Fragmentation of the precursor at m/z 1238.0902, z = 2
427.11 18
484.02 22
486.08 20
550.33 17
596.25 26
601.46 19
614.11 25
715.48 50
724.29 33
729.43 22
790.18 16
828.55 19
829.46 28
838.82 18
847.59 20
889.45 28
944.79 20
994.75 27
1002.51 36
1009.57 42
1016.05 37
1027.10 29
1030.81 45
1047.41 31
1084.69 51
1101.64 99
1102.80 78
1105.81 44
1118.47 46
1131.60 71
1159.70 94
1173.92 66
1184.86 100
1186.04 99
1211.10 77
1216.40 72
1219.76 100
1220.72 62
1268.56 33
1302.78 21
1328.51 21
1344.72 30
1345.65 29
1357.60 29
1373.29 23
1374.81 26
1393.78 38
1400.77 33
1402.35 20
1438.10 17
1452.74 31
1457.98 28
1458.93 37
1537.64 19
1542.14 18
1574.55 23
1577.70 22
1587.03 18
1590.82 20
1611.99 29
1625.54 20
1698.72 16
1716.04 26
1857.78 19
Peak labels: 601.46 y5, 715.48 y6, 828.55 y7, 1101.64 y9, 1216.40 y10, 1344.72 y11, 1457.98 y12, 729.43 y12^2, 1587.03 y13, 1716.04 y14, 1173.92 y20^2, 889.45 b8, 1131.60 b10, 1374.81 b12, 1002.51 b17^2, 1357.60 b12-17, 1857.78 b16-17, 1102.80 y9 M+1, 1345.65 y11 M+1
Candidate: ESGVEEEEELKDSE(+57.02)INEILAR [0.70]; alternatively none of these [0.30]
Neutral mass: 2474.166 Da

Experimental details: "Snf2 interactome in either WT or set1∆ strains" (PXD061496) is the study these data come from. The sample material stems from Saccharomyces cerevisiae. Experimental condition: material: Snf2-GFP affinity purification; extract: GFP nanobody pull-down, in-gel trypsin digest. The peptides come from proteins digested with trypsin. Recorded on Orbitrap Fusion. Fragment m/z values are accurate only to about 0.5.